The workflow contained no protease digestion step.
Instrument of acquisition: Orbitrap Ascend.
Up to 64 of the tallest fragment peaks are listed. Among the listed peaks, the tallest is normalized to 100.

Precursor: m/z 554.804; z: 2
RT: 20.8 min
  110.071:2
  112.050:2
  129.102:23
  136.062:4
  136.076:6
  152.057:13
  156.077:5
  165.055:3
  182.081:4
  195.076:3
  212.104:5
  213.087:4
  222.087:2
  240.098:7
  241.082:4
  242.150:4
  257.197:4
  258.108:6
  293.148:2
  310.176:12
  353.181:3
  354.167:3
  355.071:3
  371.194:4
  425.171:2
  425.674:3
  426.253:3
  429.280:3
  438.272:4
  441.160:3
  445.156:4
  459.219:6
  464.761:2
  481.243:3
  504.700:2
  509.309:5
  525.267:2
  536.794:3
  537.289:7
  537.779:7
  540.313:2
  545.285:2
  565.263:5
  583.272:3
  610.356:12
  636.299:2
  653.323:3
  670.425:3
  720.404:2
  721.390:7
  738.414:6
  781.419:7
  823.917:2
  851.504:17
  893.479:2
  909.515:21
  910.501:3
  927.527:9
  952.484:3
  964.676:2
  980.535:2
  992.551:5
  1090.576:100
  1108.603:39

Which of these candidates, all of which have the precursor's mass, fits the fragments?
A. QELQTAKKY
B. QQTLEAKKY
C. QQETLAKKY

Candidate A, QELQTAKKY.

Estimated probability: 0.99
Fragment assignments: p = 1108.603; b8-H2O = 909.515; y7 = 851.504; y5 = 610.356; y2 = 310.176; b8 = 927.527; b7-H2O = 781.419; y6-NH3 = 721.390; b2-H2O = 240.098; imm Y = 136.076; y6 = 738.414; b2 = 258.108; y4 = 509.309; y1 = 182.081; b2-NH3 = 241.082; y3 = 438.272; b3 = 371.194; b3-NH3 = 354.167; b8-NH3 = 910.501; b4-H2O = 481.243; y7++ = 426.253; int. TAKK = 429.280; b3-H2O = 353.181; b6-H2O = 653.323; b5-NH3 = 583.272; y8 = 980.535; y6-H2O = 720.404; y2-NH3 = 293.148